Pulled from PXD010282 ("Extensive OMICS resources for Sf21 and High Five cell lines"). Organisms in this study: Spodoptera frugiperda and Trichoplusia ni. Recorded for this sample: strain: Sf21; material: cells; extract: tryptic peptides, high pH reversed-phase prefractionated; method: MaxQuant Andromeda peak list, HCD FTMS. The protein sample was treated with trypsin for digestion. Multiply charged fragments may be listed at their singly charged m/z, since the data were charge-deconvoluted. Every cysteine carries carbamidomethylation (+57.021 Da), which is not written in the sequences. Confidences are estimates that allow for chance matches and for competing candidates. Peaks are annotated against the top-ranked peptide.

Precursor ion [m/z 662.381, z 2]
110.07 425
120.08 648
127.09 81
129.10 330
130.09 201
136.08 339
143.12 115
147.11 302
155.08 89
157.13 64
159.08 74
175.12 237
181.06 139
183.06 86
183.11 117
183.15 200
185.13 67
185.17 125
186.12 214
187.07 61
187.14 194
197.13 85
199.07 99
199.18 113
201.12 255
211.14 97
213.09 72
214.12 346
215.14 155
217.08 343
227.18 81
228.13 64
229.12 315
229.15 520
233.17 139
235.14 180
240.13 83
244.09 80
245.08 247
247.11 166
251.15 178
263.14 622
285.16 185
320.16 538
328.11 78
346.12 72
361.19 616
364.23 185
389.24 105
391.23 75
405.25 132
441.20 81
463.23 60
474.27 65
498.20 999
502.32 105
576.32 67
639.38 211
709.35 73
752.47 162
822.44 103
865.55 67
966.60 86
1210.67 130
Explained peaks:
| m/z | ion |
|---|---|
| 147.11 | y1 +K |
| 389.24 | y3 +LE |
| 502.32 | y4 +L |
| 639.38 | y5 +H |
| 752.47 | y6 +L |
| 865.55 | y7 +L |
| 966.60 | y8 +T |
| 1210.67 | y10 +DE |
| 229.12 | b2 +ID |
| 822.44 | b7 |
| 129.10 | y1-H2O |
| 130.09 | y1-NH3 |
| 441.20 | b4-H2O |
| 201.12 | a2 |
| 328.11 | internal-DET-H2O |
| 346.12 | internal-DET |
| 364.23 | internal-LLH |
| 110.07 | H immonium |
Assignment: IDETLLHLLEK (confidence 0.99)
Modified residues: none
Calculated monoisotopic mass: 1322.7446 Da
Backbone bonds with an ion: 9 of 10
From protein: SFRICE_002479 (LOC118274895, A0A2H1X4M8)
Taxon: Spodoptera frugiperda
Measured neutral mass: 1322.747 Da
Order not fixed by the main ion series: L9-E10